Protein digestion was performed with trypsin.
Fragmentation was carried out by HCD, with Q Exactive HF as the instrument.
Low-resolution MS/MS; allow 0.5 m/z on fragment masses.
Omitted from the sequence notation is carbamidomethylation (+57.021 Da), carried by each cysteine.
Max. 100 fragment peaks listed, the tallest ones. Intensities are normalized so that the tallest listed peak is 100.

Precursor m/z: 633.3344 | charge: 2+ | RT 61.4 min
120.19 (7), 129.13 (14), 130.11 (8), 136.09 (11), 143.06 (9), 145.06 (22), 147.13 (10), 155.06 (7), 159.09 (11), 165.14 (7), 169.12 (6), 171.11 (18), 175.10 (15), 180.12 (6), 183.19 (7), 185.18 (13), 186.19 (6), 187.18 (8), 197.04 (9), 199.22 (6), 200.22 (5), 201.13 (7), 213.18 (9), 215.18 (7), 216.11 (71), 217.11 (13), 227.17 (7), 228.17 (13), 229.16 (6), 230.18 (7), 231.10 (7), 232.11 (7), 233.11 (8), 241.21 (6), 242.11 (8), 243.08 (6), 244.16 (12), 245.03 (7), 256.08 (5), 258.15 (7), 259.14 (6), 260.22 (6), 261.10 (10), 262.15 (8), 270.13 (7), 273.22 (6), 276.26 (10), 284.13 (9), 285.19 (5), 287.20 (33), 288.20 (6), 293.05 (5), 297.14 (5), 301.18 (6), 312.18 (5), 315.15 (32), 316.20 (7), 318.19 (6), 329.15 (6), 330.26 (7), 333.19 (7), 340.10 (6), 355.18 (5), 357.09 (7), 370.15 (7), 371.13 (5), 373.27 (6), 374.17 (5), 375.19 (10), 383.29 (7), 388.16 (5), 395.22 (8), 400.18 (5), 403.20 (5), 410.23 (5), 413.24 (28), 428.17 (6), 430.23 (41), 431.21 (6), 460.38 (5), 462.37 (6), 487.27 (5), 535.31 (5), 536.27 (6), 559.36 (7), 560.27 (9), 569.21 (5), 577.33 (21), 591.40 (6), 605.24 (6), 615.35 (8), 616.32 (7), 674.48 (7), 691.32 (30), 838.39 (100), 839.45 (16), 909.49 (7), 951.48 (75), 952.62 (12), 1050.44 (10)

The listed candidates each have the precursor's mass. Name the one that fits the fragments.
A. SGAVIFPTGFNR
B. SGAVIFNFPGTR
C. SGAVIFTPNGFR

Best fit: B
Totals of matched b and y ions: 9 for A, 13 for B and 9 for C.

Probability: 99%
What each peak is: 120.19 -> immonium F, 145.06 -> b2, 175.10 -> y1, 216.11 -> b3, 258.15 -> y2-H2O, 276.26 -> y2, 287.20 -> a4, 297.14 -> b4-H2O, 315.15 -> b4, 333.19 -> y3, 400.18 -> a5, 410.23 -> b5-H2O, 413.24 -> y4-NH3, 428.17 -> b5, 430.23 -> y4, 431.21 -> y4 M+1, 559.36 -> y5-H2O, 560.27 -> y5-NH3, 577.33 -> y5, 691.32 -> y6, 838.39 -> y7, 839.45 -> y7 M+1, 951.48 -> y8, 952.62 -> y8 M+1, 1050.44 -> y9